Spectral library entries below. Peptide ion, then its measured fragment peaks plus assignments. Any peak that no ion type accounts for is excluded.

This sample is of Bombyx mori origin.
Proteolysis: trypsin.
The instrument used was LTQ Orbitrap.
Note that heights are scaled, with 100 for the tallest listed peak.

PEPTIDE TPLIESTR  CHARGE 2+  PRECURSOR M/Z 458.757
#1 294.179 [32.6%] = b(3)-H2O
#2 312.190 [38.2%] = b(3)
#3 408.232 [64.7%] = y(7)++
#4 492.239 [100.0%] = y(4)
#5 605.321 [73.0%] = y(5)
#6 718.406 [49.6%] = y(6)
Assignment confidence: 99%